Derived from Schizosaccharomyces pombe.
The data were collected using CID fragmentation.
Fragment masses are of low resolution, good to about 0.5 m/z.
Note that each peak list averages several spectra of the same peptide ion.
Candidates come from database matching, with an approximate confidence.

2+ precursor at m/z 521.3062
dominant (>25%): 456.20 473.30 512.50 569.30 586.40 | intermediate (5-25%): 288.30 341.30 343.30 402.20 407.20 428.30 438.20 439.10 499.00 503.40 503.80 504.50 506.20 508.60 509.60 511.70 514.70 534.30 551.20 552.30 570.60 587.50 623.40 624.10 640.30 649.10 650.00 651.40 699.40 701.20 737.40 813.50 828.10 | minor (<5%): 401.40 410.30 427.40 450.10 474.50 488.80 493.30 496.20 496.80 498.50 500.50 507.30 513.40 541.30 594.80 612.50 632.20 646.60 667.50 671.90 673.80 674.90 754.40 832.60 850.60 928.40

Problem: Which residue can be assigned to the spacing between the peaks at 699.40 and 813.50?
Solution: gap=114.10; residue=asparagine (N); residue mass=114.04

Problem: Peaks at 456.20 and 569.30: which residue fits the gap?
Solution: The step is 113.10; leucine or isoleucine (L/I) has residue mass 113.08 and matches it.

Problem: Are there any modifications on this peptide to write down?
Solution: Nope.

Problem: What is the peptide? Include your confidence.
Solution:
* LDNLIANLR (99%)

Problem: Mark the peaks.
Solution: y2 = 288.30, y3 = 402.20, y4 = 473.30, y5 = 586.40, y6 = 699.40, y7 = 813.50, y8 = 928.40, b3 = 343.30, b4 = 456.20, b5 = 569.30, b6 = 640.30, b7 = 754.40, b4-H2O = 438.20, b5-H2O = 551.20, b5-NH3 = 552.30, b6-NH3 = 623.40, b7-NH3 = 737.40, a5 = 541.30, parent-H2O(2+) = 512.50, y5 13C = 587.50

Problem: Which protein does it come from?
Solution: Protein farnesyltransferase/geranylgeranyltransferase type-1 subunit alpha (cwp1, O60052), residues 236 to 244.

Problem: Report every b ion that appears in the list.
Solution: b3, b4, b5, b6 and b7.

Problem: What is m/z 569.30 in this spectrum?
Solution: The peak at m/z 569.30 is assigned to b5, which represents the first 5 residues (LDNLI), charge 1+.